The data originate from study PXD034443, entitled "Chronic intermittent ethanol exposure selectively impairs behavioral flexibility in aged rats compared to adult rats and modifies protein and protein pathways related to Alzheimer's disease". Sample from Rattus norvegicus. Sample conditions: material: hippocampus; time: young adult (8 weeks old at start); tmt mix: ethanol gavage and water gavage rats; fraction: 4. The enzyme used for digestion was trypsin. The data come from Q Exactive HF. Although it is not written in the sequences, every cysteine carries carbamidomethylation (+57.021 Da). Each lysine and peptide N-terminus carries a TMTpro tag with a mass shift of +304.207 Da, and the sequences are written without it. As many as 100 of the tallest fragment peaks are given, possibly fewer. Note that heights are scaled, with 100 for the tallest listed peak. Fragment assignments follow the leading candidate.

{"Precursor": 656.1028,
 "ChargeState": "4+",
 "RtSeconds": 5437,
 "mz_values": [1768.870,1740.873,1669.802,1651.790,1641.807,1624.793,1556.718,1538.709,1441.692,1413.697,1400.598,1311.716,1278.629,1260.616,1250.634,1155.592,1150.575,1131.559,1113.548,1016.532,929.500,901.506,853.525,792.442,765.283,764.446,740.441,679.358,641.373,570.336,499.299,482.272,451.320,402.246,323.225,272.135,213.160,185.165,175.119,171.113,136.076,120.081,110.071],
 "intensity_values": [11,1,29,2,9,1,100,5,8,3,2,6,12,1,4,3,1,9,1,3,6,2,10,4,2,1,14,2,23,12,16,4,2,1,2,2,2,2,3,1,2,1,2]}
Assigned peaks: y1 +R (175.119), y3 +LN (402.246), y4 +P (499.299), y5 +A (570.336), y6 +A (641.373), y7 +V (740.441), y8 +L (853.525), b4 (679.358), b5 +I (792.442), b6 +H (929.500), b7 +S (1016.532), b8 +D (1131.559), b9 +F (1278.629), b10 +Y (1441.692), b11 +D (1556.718), b12 +I (1669.802), b13 +V (1768.870), y2-NH3 (272.135), y4-NH3 (482.272), b8-H2O (1113.548), b9-H2O (1260.616), b11-H2O (1538.709), b12-H2O (1651.790), a5 (764.446), a6 (901.506), a9 (1250.634), a10 (1413.697), a12 (1641.807), a13 (1740.873), int VA (171.113), int IV-CO (185.165), int IV (213.160), imm. H (110.071), imm. F (120.081), imm. Y (136.076)
Leading candidate: TGSEIHSDFYDIVLVAAPLNR
Confidence: 0.99
Elemental formula: C112[13C]7H186N28[15N]2O36